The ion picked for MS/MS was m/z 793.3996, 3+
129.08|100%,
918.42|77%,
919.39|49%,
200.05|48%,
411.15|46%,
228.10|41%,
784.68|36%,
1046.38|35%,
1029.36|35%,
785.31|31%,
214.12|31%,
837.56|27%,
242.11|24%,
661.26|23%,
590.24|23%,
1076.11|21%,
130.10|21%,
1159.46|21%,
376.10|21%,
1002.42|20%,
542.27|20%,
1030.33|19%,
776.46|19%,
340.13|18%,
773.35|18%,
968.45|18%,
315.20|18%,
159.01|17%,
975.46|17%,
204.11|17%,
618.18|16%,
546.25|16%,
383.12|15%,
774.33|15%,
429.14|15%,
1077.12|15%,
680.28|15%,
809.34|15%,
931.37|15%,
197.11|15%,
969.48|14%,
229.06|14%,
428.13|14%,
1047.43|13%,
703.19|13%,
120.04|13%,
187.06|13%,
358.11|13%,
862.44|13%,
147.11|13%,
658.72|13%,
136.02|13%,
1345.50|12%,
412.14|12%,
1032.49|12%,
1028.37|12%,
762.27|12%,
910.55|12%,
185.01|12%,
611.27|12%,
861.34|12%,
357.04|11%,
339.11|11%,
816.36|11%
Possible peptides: {"(cam)-VASNLYGAGILDENDKDTVQAK": "40%", "another sequence or form": "60%"}
Peak assignments: 147.11 -> y1 +K, 546.25 -> y5, 661.26 -> y6 +D, 773.35 -> y14++, 809.34 -> y15++ +A, 837.56 -> y16++ +G, 1032.49 -> y19++ +NLY, 1076.11 -> y20++ +S, 228.10 -> b2 +(cam)-VA, 315.20 -> b3 +S, 429.14 -> b4 +N, 542.27 -> b5 +L, 762.27 -> b7 +YG, 428.13 -> y4-NH3, 411.15 -> b4-H2O, 816.36 -> b8-NH3, 862.44 -> a9, 129.08 -> a1 or y1-H2O, 200.05 -> a2 or y2-H2O, 975.46 -> y18++ or a10, 136.02 -> imm. Y, 412.14 -> b4-H2O isotope

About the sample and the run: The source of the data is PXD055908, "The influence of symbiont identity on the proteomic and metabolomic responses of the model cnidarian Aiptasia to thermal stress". Sample species: Exaiptasia diaphana. Sample details: material: host tissue fraction (symbionts removed). Proteolytic enzyme: trypsin. Instrument: Orbitrap Fusion Lumos (fragmentation by HCD). Fragments were measured at unit resolution, so match them within 0.5 m/z.